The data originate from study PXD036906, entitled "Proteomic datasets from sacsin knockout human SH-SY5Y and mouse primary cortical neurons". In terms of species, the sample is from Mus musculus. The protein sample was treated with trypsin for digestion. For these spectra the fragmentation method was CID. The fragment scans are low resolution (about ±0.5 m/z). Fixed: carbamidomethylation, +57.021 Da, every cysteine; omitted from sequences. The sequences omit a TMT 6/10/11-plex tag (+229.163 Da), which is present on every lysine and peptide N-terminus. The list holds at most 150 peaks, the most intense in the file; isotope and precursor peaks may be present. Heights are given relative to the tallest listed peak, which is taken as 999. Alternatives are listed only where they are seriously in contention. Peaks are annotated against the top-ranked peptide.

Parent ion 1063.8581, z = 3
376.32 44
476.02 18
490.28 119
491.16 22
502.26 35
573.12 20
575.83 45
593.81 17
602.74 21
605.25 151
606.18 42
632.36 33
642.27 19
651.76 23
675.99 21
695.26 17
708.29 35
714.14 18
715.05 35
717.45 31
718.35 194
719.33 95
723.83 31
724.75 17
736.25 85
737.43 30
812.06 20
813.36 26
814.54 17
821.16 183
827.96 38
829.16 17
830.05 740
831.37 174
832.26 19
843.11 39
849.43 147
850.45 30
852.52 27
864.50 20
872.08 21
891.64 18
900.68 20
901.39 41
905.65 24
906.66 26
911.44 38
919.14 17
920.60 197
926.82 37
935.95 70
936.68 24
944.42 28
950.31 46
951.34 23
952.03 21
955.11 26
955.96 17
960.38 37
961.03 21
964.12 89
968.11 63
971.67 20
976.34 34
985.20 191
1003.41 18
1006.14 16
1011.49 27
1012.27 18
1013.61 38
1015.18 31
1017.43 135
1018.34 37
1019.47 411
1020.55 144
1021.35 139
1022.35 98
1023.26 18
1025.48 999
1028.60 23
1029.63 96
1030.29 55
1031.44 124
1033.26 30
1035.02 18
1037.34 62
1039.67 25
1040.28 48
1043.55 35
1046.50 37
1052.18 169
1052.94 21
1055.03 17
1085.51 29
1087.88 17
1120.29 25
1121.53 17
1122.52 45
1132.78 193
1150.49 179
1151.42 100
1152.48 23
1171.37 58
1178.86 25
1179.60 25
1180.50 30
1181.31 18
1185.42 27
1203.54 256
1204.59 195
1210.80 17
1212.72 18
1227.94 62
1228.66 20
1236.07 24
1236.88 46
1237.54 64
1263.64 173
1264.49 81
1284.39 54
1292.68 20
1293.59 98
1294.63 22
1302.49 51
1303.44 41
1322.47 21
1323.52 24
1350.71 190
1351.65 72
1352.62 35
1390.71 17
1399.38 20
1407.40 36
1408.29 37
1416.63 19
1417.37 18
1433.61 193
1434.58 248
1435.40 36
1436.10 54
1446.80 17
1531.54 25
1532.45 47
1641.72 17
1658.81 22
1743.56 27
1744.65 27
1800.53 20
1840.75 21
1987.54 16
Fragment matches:
376.32 → y1
490.28 → y2
491.16 → y2 isotope
502.26 → b3
605.25 → y3
606.18 → y3 isotope
651.76 → y10++
718.35 → y4
719.33 → y4 isotope
723.83 → y12++
736.25 → b5
737.43 → b5 isotope
830.05 → y14++
831.37 → y5 or b6-H2O
849.43 → b6
850.45 → b6 isotope
920.60 → y15++
960.38 → y6
964.12 → y16++
1017.43 → y7
1018.34 → y7 isotope
1029.63 → b18++
1031.44 → precursor-H3PO4+++
1150.49 → b9
1151.42 → b9 isotope
1203.54 → y9
1204.59 → y9 isotope
1263.64 → b10
1264.49 → b10 isotope
1293.59 → b23++
1350.71 → b11 or b24++
1433.61 → b12-H3PO4
1658.81 → y14
Hits:
1. TGNAYLTAELST[Phospho]PDGSVADGEILDNK: 75%
2. TGNAYLTAELS[Phospho]TPDGSVADGEILDNK: 20%
The site of the modification is ambiguous.
Measured neutral mass: 3188.552 Da